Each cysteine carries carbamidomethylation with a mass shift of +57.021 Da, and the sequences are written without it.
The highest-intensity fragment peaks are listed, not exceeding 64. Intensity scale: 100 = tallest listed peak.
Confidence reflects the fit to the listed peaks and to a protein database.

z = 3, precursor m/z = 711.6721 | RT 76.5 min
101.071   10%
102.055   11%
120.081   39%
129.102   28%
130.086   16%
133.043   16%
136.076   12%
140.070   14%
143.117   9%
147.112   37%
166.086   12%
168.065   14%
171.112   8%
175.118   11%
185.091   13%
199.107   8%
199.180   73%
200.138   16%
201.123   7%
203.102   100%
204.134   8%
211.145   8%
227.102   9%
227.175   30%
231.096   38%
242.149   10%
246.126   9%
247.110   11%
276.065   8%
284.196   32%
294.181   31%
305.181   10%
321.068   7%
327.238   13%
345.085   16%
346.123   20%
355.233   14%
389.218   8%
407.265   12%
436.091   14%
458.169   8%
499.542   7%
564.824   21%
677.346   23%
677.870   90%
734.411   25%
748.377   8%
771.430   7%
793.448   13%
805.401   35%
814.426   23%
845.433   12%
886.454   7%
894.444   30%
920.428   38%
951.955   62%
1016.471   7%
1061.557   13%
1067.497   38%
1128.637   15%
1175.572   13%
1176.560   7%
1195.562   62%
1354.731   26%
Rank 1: TEDCCLPEPEREPILFK [99%]
Modified residues: only the fixed ones
Calculated mass: 2131.9918 Da
Precursor mass error: +1.2 ppm
Intensity explained: 60%
Order taken from the database: P7-E8, P9-I14
What each peak is: 102.055 [Imm-E]; 120.081 [Imm-F]; 129.102 [y1-H2O]; 130.086 [y1-NH3]; 133.043 [Imm-C(cam)]; 147.112 [y1]; 199.107 [internal-PE-CO]; 199.180 [internal-IL-CO]; 203.102 [a2]; 204.134 [y3^2]; 211.145 [internal-LP]; 227.102 [internal-PE]; 227.175 [internal-IL]; 231.096 [b2]; 276.065 [internal-DC]; 294.181 [y2]; 321.068 [internal-CC]; 346.123 [b3]; 407.265 [y3]; 436.091 [internal-DCC]; 564.824 [y9^2]; 677.870 [y11^2]; 734.411 [y12^2]; 814.426 [y13^2]; 894.444 [y14^2]; 951.955 [y15^2]; 1016.471 [y16^2]; 1128.637 [y9]; 1354.731 [y11]

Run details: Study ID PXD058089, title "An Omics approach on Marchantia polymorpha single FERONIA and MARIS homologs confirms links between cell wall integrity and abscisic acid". The specimen is from Marchantia polymorpha. The sample: run type: fraction series; material: thallus with rhizoids; pooled conditions: Tak-1, Tak-2, Mpfer-1, Mpmri-1; extract: strong cation exchange fractionation; fraction: SCX fraction 6. The peptides come from proteins digested with trypsin. The fragmentation method was HCD, and the measurements were made on Q Exactive Plus.